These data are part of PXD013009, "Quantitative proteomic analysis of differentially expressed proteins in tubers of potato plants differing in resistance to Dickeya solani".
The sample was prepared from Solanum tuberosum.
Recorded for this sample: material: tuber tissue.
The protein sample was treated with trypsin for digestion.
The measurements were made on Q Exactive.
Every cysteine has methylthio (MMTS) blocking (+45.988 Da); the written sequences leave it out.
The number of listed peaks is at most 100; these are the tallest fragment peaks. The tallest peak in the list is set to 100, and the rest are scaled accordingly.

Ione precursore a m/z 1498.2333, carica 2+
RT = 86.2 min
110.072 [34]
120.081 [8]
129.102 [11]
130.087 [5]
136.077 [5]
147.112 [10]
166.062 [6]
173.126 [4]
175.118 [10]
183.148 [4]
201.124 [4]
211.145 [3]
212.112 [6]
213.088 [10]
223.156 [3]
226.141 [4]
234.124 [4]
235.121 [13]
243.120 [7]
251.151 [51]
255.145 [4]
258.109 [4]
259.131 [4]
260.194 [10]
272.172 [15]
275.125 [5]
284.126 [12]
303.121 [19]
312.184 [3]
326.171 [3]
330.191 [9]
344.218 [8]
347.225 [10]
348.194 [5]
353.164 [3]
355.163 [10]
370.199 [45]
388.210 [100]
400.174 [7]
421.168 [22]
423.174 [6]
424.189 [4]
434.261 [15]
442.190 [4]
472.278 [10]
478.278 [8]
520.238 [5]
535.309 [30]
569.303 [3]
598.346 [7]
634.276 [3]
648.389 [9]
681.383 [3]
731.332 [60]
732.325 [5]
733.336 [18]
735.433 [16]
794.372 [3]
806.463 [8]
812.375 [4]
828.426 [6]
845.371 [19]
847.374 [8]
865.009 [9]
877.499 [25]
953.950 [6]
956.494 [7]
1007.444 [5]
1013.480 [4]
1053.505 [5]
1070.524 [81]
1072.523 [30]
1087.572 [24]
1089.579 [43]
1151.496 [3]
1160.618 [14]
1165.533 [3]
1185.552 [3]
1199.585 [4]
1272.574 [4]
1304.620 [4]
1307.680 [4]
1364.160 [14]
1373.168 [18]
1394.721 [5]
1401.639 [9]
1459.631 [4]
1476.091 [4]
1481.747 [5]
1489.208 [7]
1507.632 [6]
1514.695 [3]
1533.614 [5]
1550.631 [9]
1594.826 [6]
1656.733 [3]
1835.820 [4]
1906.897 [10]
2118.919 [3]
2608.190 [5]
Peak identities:
* 110.072 = immonium H
* 120.081 = immonium F
* 129.102 = y(1)-H2O
* 130.087 = y(1)-NH3
* 147.112 = y(1)
* 183.148 = internal-PI-CO
* 201.124 = internal-LS
* 211.145 = internal-PI
* 213.088 = internal-PD
* 223.156 = a(2)
* 235.121 = internal-HP
* 251.151 = b(2)
* 258.109 = internal-EQ
* 260.194 = y(2)
* 275.125 = internal-HH
* 284.126 = internal-APD
* 347.225 = y(3)
* 355.163 = internal-APDA
* 370.199 = b(3)-H2O
* 388.210 = b(3)
* 434.261 = y(4)
* 442.190 = internal-PDAAS
* 535.309 = y(5)
* 598.346 = b(5)
* 648.389 = y(6)
* 681.383 = b(6)-H2O
* 735.433 = y(7)
* 806.463 = y(8)
* 828.426 = b(7)
* 877.499 = y(9)
* 953.950 = b(18)²⁺
* 956.494 = b(8)
* 1053.505 = b(10)-NH3
* 1070.524 = b(10)
* 1089.579 = y(11)
* 1160.618 = y(12)
* 1165.533 = b(23)-H2O²⁺
* 1199.585 = b(11)
* 1304.620 = y(26)²⁺
* 1307.680 = y(13)
* 1364.160 = y(27)-H2O²⁺
* 1373.168 = y(27)²⁺
* 1394.721 = y(14)
* 1401.639 = b(13)
* 1481.747 = y(15)
* 1489.208 = prec-H2O²⁺
* 1594.826 = y(16)
* 1906.897 = b(18)
Candidates, best first: {"IHHPITEQGGESDLSSFAPDAASITSSIK": "99%"}
Modifications: none
Monoisotopic mass: 2994.4571 Da
Cleavages seen: 22 of 28